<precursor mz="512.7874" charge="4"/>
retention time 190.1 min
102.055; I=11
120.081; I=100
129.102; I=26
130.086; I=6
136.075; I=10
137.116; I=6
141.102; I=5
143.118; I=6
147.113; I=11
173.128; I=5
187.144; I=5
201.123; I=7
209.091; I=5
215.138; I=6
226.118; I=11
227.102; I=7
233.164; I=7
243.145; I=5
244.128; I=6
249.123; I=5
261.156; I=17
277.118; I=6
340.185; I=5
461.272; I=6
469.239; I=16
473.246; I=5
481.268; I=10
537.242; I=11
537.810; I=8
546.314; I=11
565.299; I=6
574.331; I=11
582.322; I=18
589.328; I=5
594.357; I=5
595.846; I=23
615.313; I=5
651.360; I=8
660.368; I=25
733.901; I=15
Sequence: NKPEIFEVIRDVFTVNK, 99%
PTMs: none | Molecular formula: C94H150N24O27 | Monoisotopic mass: 2047.1102 Da | Error: +5.0 ppm | Matched intensity: 78% | Backbone bonds with an ion: 9 of 16 | Protein match: Protein unc-13 homolog B (UNC13B, O14795) | Position in protein: 561-577 | Species: Homo sapiens | Observed mass: 2047.120 Da
Peak annotations: Imm-F 120.08, y1-H2O 129.10, y11++ 660.37, y10++ 595.85, b5 582.32, y2 261.16, b4 469.24, y12++ 733.90, b2-NH3 226.12, Imm-E 102.06, y9++ 546.31, y1 147.11, y11-H2O++ 651.36, int(TV) 201.12, int(PE) 227.10, y4 461.27, y1-NH3 130.09, int(FE) 277.12, b5-NH3 565.30, y2-NH3 244.13, int(PEI) 340.19, int(TV-CO) 173.13, int(FT) 249.12, int(PE-H2O) 209.09, b2 243.15

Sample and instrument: The sample analysed here came from Homo sapiens. Sample details: material: prostate tissue (FFPE radical prostatectomy); extract: whole cell protein extract, SAX fractionated; method: Super-SILAC spike-in reference, Q Exactive. The enzyme used for digestion was trypsin. Fragmentation = HCD.